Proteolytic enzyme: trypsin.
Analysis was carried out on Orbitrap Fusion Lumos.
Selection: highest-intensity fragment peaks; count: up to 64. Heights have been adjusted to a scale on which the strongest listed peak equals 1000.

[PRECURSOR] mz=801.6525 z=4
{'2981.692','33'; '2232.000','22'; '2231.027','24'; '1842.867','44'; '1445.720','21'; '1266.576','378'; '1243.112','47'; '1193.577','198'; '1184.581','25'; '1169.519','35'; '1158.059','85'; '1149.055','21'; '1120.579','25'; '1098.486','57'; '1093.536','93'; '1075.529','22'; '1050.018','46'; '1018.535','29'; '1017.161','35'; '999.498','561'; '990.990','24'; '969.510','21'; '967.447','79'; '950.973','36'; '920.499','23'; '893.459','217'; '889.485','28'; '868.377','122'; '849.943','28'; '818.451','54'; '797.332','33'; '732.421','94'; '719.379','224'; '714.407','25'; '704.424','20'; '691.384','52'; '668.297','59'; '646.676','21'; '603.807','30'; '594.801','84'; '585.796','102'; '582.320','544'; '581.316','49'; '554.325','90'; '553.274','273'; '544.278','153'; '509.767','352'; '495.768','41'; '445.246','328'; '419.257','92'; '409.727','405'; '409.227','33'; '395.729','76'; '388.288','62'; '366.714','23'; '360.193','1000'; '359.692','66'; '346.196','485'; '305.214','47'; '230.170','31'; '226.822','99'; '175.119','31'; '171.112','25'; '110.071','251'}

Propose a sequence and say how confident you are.
[TMTpro]-NYHVAESTPDSK[TMTpro]PAMVAEDYTNR, confident, 99%

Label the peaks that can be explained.
110.071 imm(H), 171.112 internal-VA, 175.119 y1, 305.214 intact tag, 360.193 b3^2, 409.727 b4^2, 419.257 b1, 445.246 b5^2, 509.767 b6^2, 544.278 b7-H2O^2, 553.274 y4, 554.325 a2, 582.320 b2, 594.801 b8-H2O^2, 603.807 b8^2, 646.676 b12^3, 668.297 y5, 691.384 a3, 719.379 b3, 732.421 internal-PDSK[TMTpro], 818.451 b4, 849.943 y12^2, 868.377 y7, 889.485 b5, 893.459 y13^2, 950.973 y14^2, 967.447 y8, 969.510 b12^2, 990.990 y15-NH3^2, 999.498 y15^2, 1018.535 b6, 1050.018 y16^2, 1093.536 y17^2, 1098.486 y9, 1149.055 y18-H2O^2, 1158.059 y18^2, 1169.519 y10, 1184.581 y19-H2O^2, 1193.577 y19^2, 1243.112 y20^2, 1266.576 y11